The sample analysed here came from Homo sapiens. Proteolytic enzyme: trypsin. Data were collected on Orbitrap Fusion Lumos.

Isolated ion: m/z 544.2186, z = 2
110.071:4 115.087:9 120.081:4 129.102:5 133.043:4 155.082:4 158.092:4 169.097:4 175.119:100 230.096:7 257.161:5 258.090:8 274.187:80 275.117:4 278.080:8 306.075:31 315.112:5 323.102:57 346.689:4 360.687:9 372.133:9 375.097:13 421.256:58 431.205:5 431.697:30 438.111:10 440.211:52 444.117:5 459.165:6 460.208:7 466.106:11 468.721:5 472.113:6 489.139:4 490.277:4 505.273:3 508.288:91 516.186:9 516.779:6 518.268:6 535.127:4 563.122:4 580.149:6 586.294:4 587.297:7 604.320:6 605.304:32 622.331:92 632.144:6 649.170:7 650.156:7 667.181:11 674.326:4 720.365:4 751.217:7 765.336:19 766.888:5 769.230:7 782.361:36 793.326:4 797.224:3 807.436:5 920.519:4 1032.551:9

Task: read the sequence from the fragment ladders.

Charge 2+ and m/z 544.2186 put the neutral mass of the precursor at 1086.423 Da.

In the y series, reading runs from the C-terminus and begins at water plus a proton (19.018):
y1 175.119: +156.101 = R
y2 274.187: +99.068 = V
y3 421.256: +147.069 = F
y4 508.288: +87.032 = S
y5 622.331: +114.043 = N
y6 782.361: +160.030 = C(+57.02)
Remaining mass between the last y ion and MH+: 305.07 = unidentified residues

b ladder (N-terminus first), start = proton (1.007):
b? 306.075: +305.068 = unidentified residues
b? 466.106: +160.031 = C(+57.02)
b? 580.149: +114.043 = N
b? 667.181: +87.032 = S
Whole peptide (MH+, less water) minus the last b ion: 402.24 = unidentified residues

These singly charged ions give only part of the sequence: [305.068]C[Carbamidomethyl]NSFVR.

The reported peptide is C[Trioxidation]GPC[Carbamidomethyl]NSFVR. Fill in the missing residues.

305.068: C[Trioxidation]GP, 305.068 by calculation
The peptide's calculated mass is 1086.422 Da.

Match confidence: fairly high
Marked peaks:
imm(F)	120.081
imm(C(cam))	133.043
internal-GP	155.082
y1-NH3	158.092
y1	175.119
internal-PC[Carbamidomethyl]-CO	230.096
y2-NH3	257.161
internal-PC[Carbamidomethyl]	258.090
y2	274.187
a3	278.080
b3	306.075
internal-GPC[Carbamidomethyl]	315.112
internal-PC[Carbamidomethyl]N	372.133
y3	421.256
y7-H2O 2+	431.205
y7-NH3 2+	431.697
a4	438.111
y7 2+	440.211
internal-PC[Carbamidomethyl]NS	459.165
y8-NH3 2+	460.208
b4	466.106
y8 2+	468.721
y4-H2O	490.277
y4	508.288
b5-NH3	563.122
b5	580.149
y5-H2O	604.320
y5-NH3	605.304
y5	622.331
b6-H2O	649.170
b6-NH3	650.156
b6	667.181
y6-NH3	765.336
y6	782.361
b7-NH3	797.224